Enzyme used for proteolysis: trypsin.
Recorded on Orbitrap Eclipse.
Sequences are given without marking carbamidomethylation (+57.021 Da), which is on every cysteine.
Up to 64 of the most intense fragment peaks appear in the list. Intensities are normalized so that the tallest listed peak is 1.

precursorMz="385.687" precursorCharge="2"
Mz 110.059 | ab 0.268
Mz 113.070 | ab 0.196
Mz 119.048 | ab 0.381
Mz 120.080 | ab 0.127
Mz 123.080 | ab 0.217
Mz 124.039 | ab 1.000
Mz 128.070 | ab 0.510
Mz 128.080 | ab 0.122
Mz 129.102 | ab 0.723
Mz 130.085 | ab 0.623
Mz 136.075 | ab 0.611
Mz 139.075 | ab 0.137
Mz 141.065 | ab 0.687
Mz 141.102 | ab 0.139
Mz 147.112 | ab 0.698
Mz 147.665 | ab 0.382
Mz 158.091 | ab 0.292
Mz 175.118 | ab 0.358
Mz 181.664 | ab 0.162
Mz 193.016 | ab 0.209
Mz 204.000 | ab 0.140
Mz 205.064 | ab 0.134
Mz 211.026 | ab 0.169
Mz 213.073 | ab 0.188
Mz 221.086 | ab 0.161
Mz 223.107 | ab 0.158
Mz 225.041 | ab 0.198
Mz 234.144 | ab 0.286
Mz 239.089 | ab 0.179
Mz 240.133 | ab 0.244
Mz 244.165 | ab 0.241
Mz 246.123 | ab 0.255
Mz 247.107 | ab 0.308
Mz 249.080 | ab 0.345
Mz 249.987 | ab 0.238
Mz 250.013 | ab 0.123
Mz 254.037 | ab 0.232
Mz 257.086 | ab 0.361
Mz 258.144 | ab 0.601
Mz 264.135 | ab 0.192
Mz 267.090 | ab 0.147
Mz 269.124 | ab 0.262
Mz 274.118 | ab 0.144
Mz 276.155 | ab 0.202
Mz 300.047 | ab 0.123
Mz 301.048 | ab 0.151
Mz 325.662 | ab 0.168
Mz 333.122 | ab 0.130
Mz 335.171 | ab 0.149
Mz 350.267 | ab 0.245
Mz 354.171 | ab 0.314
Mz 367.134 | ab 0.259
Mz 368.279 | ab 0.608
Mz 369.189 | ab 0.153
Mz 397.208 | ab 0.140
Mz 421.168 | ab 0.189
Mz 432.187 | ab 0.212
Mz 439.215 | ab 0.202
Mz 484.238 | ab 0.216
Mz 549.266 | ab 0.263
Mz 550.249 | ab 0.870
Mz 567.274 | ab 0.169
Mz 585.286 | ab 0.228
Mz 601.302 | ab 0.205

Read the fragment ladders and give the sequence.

Converting the precursor at m/z 385.687 (2+) to neutral mass gives 769.359 Da.

The y ladder begins at 19.018 (water plus a proton) and is read from the C-terminus:
y1 147.112: +128.094 = K
y2 234.144: +87.032 = S
y3 397.208: +163.064 = Y
y4 484.238: +87.030 = S
y5 585.286: +101.048 = T
From the final y ion to the whole peptide (MH+): 185.08 = a gap that could be A + N, or G + Q

Combined: [185.08 Da]TSYSK. These steps give only the mass of each gap.

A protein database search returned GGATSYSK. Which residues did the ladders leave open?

185.08 Da is GGA, whose residues add up to 185.080.
Total: 769.361 Da calculated, 769.359 Da from the precursor.

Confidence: confident
Identified fragments:
* 147.112 = y1
* 234.144 = y2
* 397.208 = y3
* 484.238 = y4
* 585.286 = y5
* 129.102 = y1-H2O
* 130.085 = y1-NH3
* 567.274 = y5-H2O
* 269.124 = b4-H2O
* 158.091 = a3
* 136.075 = immonium Y